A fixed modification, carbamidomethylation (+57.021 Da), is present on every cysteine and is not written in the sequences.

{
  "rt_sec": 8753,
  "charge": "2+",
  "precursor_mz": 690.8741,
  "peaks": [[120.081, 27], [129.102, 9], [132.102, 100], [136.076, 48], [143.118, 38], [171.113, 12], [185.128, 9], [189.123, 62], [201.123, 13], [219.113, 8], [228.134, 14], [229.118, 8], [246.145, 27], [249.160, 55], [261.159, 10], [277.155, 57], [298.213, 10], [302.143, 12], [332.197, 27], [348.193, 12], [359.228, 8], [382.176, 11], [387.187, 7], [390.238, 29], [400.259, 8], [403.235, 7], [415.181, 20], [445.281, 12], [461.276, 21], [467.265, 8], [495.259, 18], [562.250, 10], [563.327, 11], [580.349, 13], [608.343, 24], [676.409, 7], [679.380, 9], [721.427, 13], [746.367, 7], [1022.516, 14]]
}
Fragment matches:
- 132.102: y1 +L
- 189.123: y2 +G
- 246.145: y3 +G
- 359.228: y4 +L
- 277.155: b2 +YL
- 390.238: b3 +L
- 461.276: b4 +A
- 608.343: b5 +F
- 721.427: b6 +L
- 1022.516: b9 +ADD
- 171.113: y2-H2O
- 228.134: y3-H2O
- 249.160: a2
- 580.349: a5
- 185.128: internal-LA
- 201.123: internal-DL-CO
- 219.113: internal-AF
- 229.118: internal-DL
- 261.159: internal-FL
- 298.213: internal-LLA
- 332.197: internal-LAF
- 403.235: internal-AFLA
- 415.181: internal-LADD
- 445.281: internal-LLAF
- 120.081: imm(F)
- 136.076: imm(Y)
Proposed peptide: YLLAFLADDLGGL
Confidence: high
Competing matches: n/a
Chemical formula: C66H101N13O19 | Precursor mass error: -0.0 ppm | Explained intensity: 80% | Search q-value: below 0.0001 | Precursor neutral mass: 1379.734 Da | Residues whose order the peaks leave open: Y1-L2, A7-D9

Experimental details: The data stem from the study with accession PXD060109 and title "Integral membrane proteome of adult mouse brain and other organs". Taxon: Mus musculus. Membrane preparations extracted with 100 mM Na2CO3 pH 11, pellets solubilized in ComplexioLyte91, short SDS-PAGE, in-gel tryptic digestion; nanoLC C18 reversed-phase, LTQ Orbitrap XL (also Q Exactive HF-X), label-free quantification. Digestion: trypsin.